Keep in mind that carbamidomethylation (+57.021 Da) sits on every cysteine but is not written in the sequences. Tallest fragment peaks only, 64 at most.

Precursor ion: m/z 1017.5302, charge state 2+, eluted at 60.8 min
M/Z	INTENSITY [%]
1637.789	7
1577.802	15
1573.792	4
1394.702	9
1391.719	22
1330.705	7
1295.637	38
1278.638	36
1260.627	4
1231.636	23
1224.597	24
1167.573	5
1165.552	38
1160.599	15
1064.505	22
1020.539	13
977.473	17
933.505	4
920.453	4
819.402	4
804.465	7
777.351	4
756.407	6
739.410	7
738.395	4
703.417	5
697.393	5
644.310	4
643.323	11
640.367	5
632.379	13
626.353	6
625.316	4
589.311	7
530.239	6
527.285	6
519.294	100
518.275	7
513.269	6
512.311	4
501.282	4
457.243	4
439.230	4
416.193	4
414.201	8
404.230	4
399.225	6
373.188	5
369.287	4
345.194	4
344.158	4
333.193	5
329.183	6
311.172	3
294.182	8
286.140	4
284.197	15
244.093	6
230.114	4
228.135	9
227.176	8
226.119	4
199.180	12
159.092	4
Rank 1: IIGLDQVAGM[Oxidation]SETALPGAFK
Match probability: 99%
Error: -2.2 ppm
Intensity explained: 57%
Cleavages seen: 15 of 19
Protein: Myosin-9 (MYH9, P35579)
Position in protein: 618-637
Protein's organism: Homo sapiens
Neutral mass: 2033.046 Da
What each peak is: {"199.180": "a2", "226.119": "int. PGA", "227.176": "b2", "228.135": "int. QV", "244.093": "int. DQ", "284.197": "b3", "286.140": "int. GLD", "294.182": "y2", "373.188": "int. PGAF", "399.225": "int. IGLD", "404.230": "y4-H2O", "414.201": "int. GLDQ", "512.311": "b5", "519.294": "y5", "632.379": "y6", "640.367": "b6", "703.417": "y7", "804.465": "y8", "819.402": "y16^2", "933.505": "y9", "1020.539": "y10", "1160.599": "y12-CH4SO", "1167.573": "y11", "1224.597": "y12", "1231.636": "y13-CH4SO", "1295.637": "y13", "1330.705": "y14-CH4SO", "1394.702": "y14", "1573.792": "y16-CH4SO", "1637.789": "y16"}

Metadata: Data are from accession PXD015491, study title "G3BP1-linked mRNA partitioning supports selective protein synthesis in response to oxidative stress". The sample was prepared from Homo sapiens. Proteolysis was carried out with trypsin. The instrument was Orbitrap Fusion Lumos, and the fragmentation method was HCD.